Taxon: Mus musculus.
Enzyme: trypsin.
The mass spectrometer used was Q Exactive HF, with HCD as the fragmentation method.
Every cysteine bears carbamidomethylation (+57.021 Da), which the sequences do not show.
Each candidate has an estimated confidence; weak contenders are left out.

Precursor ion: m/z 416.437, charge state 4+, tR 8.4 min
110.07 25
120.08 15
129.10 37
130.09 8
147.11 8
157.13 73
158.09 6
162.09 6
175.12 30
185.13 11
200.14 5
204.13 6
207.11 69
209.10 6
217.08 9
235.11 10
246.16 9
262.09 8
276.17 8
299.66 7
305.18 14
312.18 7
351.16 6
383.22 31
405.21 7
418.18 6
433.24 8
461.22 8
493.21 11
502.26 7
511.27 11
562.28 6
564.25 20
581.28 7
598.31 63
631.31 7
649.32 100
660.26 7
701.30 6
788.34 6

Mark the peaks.
147.11 y1 +K, 493.21 y4 +GCE, 564.25 y5 +A, 701.30 y6 +H, 351.16 y6²⁺, 788.34 y7 +S, 200.14 b2 +AK, 461.22 b4 +TC, 129.10 y1-H2O, 130.09 y1-NH3, 418.18 y3-H2O, 110.07 Imm-H

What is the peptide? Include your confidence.
AKTCVADESHAGCEK
Assignment confidence: firm
Lower-ranked matches: none